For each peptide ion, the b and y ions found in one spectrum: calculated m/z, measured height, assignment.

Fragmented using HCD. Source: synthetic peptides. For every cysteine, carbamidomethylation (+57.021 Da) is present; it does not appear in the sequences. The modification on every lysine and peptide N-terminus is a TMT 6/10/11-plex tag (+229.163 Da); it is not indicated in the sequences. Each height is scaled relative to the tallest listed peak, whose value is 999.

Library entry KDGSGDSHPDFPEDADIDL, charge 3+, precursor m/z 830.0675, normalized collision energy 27
132.10	64	y_1
247.13	290	y_2
351.73	193	b_2 2+
360.21	32	y_3
509.78	387	b_6 2+
553.30	64	b_7 2+
587.43	32	b_1
621.83	999	b_8 2+
702.46	64	b_2
727.87	741	b_10 2+
801.40	838	b_11 2+
914.45	97	b_13 2+
971.96	193	b_14 2+
1007.48	64	b_15 2+
1018.56	64	b_6
1064.99	709	b_16 2+
1179.05	97	b_18 2+
1242.65	64	b_8
1246.55	64	y_11

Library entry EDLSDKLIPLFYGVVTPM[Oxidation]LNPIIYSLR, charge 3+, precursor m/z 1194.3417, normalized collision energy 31
175.12	20	y_1
359.21	20	b_1
375.24	30	y_3
474.24	60	b_2
538.30	70	y_4
573.82	30	b_6 2+
587.32	10	b_3
630.37	210	b_7 2+
651.38	30	y_5
666.87	170	y_11 2+
686.91	999	b_8 2+
717.39	60	y_12 2+
735.43	60	b_9 2+
789.38	110	b_5
791.98	250	b_10 2+
861.52	150	y_7
865.51	370	b_11 2+
926.51	10	y_16 2+
947.04	280	b_12 2+
975.56	470	y_8
1025.09	619	b_14 2+
1074.62	539	b_15 2+
1088.65	50	y_9
1105.11	30	y_19 2+
1125.15	470	b_16 2+
1146.64	20	b_6
1173.67	90	b_17 2+
1235.68	20	y_10
1247.19	20	b_18 2+
1259.72	80	b_7
1303.73	20	b_19 2+
1332.73	470	y_11
1360.75	30	b_20 2+
1372.81	310	b_8
1396.82	30	y_22 2+
1433.78	230	y_12
1465.82	20	b_22 2+
1469.86	40	b_9
1522.36	20	b_23 2+
1532.85	120	y_13
1554.39	10	y_25 2+
1582.95	20	b_10
1631.92	20	y_14
1688.94	60	y_15
1730.01	20	b_11
1852.00	30	y_16
1893.08	10	b_12

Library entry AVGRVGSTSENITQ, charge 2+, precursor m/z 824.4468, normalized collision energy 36
147.08	240	y_1
248.12	370	y_2
301.21	140	b_1
400.28	70	b_2
428.76	10	b_7 2+
457.30	20	b_3
479.29	20	b_8 2+
522.80	30	b_9 2+
587.32	340	b_10 2+
613.40	30	b_4
644.35	999	b_11 2+
700.89	230	b_12 2+
751.41	150	b_13 2+
1173.64	50	b_10
1248.62	20	y_12
1287.69	120	b_11
1347.69	30	y_13
1400.77	20	b_12

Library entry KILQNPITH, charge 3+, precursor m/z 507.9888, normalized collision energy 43
156.08	779	y_1
257.12	140	y_2
294.22	80	b_1 2+
350.76	260	b_2 2+
407.30	420	b_3 2+
471.33	779	b_4 2+
528.35	999	b_5 2+
576.88	60	b_6 2+
587.43	90	b_1
700.51	70	b_2
813.60	80	b_3
941.65	60	b_4
1055.70	100	b_5

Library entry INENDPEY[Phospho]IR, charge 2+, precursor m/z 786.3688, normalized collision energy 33
175.12	150	y_1
288.20	30	y_2
343.25	120	b_1
457.30	40	b_2
531.23	50	y_3
586.34	50	b_3
700.38	40	b_4
757.33	999	y_5
815.41	899	b_5
872.35	30	y_6
986.40	30	y_7
1041.51	60	b_7
1229.48	60	y_9
1284.53	30	b_8
1397.62	40	b_9

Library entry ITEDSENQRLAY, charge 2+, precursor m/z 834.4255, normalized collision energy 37
182.08	140	y_1
253.12	90	y_2
343.25	699	b_1
444.30	270	b_2
522.30	70	y_4
573.34	230	b_3
650.36	90	y_5
651.83	150	b_9 2+
688.37	999	b_4
708.37	60	b_10 2+
764.40	250	y_6
775.40	300	b_5
893.45	50	y_7
904.45	450	b_6
980.48	809	y_8
1018.49	240	b_7
1095.51	160	y_9
1146.55	230	b_8
1224.55	50	y_10
1325.60	200	y_11

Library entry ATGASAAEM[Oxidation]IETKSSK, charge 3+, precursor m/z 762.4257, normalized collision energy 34
301.21	729	b_1
376.28	500	y_1
402.26	350	b_2
454.30	420	y_4 2+
459.28	150	b_3
463.31	320	y_2
504.83	999	y_5 2+
530.31	290	b_4
550.34	639	y_3
569.35	330	y_6 2+
617.35	330	b_5
625.89	290	y_7 2+
688.38	460	b_6
699.41	240	y_8 2+
759.42	480	b_7
799.45	120	y_10 2+
878.48	130	y_12 2+
888.46	420	b_8
907.60	160	y_4
942.51	110	y_14 2+
993.03	220	y_15 2+
1008.65	220	y_5
1035.50	90	b_9
1137.69	170	y_6